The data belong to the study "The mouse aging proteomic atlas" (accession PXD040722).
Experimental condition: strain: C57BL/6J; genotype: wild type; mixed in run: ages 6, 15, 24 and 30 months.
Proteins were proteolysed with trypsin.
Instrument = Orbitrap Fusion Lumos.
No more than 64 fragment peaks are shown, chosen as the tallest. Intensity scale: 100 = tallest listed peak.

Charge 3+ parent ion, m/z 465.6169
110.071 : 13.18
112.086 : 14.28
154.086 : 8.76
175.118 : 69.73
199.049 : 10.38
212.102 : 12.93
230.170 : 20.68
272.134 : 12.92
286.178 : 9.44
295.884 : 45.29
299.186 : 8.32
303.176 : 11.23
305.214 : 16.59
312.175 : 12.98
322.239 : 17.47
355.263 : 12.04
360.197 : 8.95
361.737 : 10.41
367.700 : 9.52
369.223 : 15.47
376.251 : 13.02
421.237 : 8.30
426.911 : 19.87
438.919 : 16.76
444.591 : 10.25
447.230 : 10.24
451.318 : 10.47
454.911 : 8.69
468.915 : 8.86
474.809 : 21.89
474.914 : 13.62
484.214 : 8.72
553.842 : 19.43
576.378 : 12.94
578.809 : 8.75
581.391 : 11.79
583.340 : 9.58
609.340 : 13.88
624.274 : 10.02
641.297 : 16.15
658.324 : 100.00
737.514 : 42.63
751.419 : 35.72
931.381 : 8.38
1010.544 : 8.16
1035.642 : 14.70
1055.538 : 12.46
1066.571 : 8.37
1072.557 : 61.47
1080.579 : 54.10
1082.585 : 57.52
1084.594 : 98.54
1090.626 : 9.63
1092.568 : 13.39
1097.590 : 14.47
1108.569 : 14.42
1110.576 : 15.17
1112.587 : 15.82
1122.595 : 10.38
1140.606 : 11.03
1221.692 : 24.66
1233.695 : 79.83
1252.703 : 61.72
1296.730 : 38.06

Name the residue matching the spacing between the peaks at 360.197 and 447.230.
The interval measures 87.033 and matches serine (S), residue mass 87.032.

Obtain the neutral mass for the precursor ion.
1393.829 Da, calculated as (m/z − 1.00728) × 3.

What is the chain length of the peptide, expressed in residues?
7 residues.

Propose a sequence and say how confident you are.
- (tmtpro)-K(tmtpro)PNSANR (very high)

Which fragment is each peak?
  112.086 imm. R-NH3
  175.118 y_1
  272.134 y_2-NH3
  305.214 whole tag
  360.197 y_3
  447.230 y_4
  474.809 b_3++
  484.214 internal PNSAN
  553.842 b_5++
  641.297 y_6-NH3
  658.324 y_6
  737.514 b_1
  1035.642 b_4

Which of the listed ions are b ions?
b1, b3, b4 and b5.

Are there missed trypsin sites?
None.

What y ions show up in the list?
y1, y3, y4 and y6.